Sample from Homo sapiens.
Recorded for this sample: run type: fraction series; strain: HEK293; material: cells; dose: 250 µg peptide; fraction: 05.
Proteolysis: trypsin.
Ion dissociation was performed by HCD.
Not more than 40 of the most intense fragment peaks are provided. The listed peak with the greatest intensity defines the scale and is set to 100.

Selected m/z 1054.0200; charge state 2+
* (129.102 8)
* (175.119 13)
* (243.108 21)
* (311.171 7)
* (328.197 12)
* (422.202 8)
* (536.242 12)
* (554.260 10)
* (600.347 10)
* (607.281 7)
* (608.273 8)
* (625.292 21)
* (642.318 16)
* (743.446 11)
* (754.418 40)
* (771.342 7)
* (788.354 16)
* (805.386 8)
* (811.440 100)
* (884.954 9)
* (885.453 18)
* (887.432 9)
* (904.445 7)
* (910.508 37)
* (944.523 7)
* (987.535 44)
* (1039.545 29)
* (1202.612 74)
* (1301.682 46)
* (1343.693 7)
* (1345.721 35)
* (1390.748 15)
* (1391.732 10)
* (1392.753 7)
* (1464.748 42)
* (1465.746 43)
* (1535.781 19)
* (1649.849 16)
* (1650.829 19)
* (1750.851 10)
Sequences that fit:
1. AGNLTNAYVYEVGPGPGGITR picked at isotope +1 (strong)
Modifications: none
Formula: C93H144N26O30
Monoisotopic mass: 2105.0542 Da
Fragment ions:
175.119  y1
243.108  b3
311.171  VGPG internal
554.260  b6-NH3
600.347  y6
625.292  b7-NH3
642.318  b7
754.418  y8
788.354  b8-NH3
805.386  b8
811.440  y9
904.445  b9
910.508  y10
1039.545  y11
1202.612  y12
1301.682  y13
1464.748  y14
1465.746  y14 isotope
1535.781  y15